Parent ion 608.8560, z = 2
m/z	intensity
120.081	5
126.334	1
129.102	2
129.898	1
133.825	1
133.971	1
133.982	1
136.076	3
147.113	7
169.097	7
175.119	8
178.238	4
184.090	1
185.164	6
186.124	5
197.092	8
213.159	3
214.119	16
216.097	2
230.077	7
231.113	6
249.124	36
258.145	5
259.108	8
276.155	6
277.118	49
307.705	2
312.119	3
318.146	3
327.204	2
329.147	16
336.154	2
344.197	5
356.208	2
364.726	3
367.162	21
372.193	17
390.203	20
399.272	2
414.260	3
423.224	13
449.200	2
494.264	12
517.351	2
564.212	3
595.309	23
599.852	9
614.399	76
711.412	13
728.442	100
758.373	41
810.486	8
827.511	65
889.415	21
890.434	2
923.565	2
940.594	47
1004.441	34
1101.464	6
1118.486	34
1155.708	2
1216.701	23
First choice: EFLVNPTLKR
Confidence in the match: 0.75
Runners-up: EFIVNPTLKR (0.25)
The sequence fits with Ile and with Leu.
Matched peaks under the best match:
y6+	728.44
y5+	614.40
y7+	827.51
b2+	277.12
y8+	940.59
a2+	249.12
parent+	1216.70
b3+	390.20
b3-H2O+	372.19
int(VN)	214.12
y6-NH3+	711.41
parent-H2O++	599.85
y7-NH3+	810.49
b2-H2O+	259.11
y1+	175.12
int(LV-CO)	185.16
int(VN-CO)	186.12
F immonium	120.08
int(LV)	213.16
y7++	414.26
y6++	364.73
y8-NH3+	923.57
int(LVN)	327.20
y5++	307.71
y6-NH3++	356.21
y3-NH3+	399.27
y4+	517.35

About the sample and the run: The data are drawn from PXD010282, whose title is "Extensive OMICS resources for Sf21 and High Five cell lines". The study covers Spodoptera frugiperda and Trichoplusia ni. Protein digestion was performed with trypsin. These are deconvoluted peaks, so an ion of higher charge, the precursor included, can appear at its 1+ m/z.